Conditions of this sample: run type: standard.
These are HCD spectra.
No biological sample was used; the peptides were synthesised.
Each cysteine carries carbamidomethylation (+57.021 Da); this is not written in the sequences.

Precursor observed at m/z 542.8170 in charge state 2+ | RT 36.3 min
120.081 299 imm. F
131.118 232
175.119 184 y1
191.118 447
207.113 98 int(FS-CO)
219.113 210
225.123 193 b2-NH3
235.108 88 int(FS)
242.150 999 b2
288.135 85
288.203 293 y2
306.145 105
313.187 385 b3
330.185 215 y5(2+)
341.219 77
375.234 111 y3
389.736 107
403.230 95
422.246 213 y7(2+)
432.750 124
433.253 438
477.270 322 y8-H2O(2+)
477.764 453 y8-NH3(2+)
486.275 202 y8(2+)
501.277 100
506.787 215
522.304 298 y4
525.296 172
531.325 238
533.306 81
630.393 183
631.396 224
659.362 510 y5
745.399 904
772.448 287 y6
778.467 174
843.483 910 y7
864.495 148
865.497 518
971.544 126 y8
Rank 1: IQALHFSLR (confidence 99%)
Chemical formula: C50H81N15O12; Calculated mass: 1083.6189 Da; Error: +0.5 ppm; Explained intensity: 56%; Backbone bonds with an ion: 8 of 8; Measured neutral mass: 1083.619 Da; Order not shown by the fragments: none
Probable co-eluting peptide: AFSFVKDLR/2 at m/z 541.80, with 219.113 -> b2, 306.145 -> b3, 403.230 -> y3, 531.325 -> y4, 630.393 -> y5, 864.495 -> y7